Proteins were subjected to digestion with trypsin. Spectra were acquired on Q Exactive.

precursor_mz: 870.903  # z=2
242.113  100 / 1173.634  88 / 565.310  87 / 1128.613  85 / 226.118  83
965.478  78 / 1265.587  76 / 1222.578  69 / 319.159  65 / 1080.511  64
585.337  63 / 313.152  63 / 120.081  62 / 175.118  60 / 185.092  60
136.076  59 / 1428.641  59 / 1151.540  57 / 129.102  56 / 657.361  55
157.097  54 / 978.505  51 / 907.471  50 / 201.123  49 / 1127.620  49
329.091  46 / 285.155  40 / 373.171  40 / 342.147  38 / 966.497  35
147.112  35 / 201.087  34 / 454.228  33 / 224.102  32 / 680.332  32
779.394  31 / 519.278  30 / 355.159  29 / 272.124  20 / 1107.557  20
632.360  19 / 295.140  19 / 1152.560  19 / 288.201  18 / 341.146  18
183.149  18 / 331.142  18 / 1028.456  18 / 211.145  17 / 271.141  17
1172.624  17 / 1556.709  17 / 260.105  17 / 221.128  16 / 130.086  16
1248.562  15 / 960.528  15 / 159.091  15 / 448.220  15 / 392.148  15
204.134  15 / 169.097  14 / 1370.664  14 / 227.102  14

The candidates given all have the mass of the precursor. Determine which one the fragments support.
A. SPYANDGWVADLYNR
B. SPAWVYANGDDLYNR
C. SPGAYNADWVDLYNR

SPGAYNADWVDLYNR, option C.

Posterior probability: 99%
Peaks accounted for: 136.076 [imm. Y], 157.097 [a2], 159.091 [imm. W], 175.118 [y1], 185.092 [b2], 224.102 [b3-H2O], 226.118 [internal-PGA], 242.113 [b3], 285.155 [a4], 295.140 [b4-H2O], 313.152 [b4], 565.310 [y4], 680.332 [y5], 779.394 [y6], 965.478 [y7], 1080.511 [y8], 1151.540 [y9], 1248.562 [y10-NH3], 1265.587 [y10], 1428.641 [y11], 1556.709 [y13]
Probably mixed in: GDVTFDEASSTLTVDGK (2+), giving 147.112 [y1], 204.134 [y2], 272.124 [b3], 319.159 [y3], 373.171 [b4], 519.278 [y5], 632.360 [y6], 907.471 [y9], 978.505 [y10], 1107.557 [y11], 1222.578 [y12]